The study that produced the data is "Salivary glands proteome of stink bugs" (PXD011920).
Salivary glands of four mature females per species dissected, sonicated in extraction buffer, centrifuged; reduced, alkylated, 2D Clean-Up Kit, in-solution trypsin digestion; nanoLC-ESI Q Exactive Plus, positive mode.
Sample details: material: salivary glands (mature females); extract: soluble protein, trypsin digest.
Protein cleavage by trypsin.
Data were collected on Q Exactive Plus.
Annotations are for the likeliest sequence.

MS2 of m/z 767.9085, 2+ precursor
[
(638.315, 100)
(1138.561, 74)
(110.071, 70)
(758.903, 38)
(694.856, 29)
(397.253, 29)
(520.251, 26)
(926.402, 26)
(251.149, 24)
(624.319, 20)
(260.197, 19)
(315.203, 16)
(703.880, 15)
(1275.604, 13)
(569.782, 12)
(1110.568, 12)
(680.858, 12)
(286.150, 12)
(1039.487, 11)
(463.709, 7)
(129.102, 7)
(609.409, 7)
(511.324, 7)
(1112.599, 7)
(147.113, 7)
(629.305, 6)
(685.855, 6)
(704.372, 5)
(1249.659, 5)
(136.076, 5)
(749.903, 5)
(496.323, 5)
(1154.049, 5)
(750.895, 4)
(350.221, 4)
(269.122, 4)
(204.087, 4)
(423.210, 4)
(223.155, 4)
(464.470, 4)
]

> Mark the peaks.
{"immonium H": 110.071, "y_1-H2O": 129.102, "y_1": 147.113, "int(HI-CO)": 223.155, "int(HI)": 251.149, "y_2": 260.197, "b_2-NH3": 269.122, "b_2": 286.150, "int(IVH)": 350.221, "y_3": 397.253, "b_3": 423.210, "b_8^2": 463.709, "y_4": 496.323, "b_9^2": 520.251, "b_10^2": 569.782, "y_5": 609.409, "b_11-H2O^2": 629.305, "b_11^2": 638.315, "b_12-H2O^2": 685.855, "b_12^2": 694.856, "p-H2O^2": 758.903, "b_8": 926.402, "b_9": 1039.487, "a_10": 1110.568, "y_10": 1112.599, "b_10": 1138.561, "y_11": 1249.659, "b_11": 1275.604}

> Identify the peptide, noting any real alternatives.
ERHPGSFDIVHIK
Confidence: 99%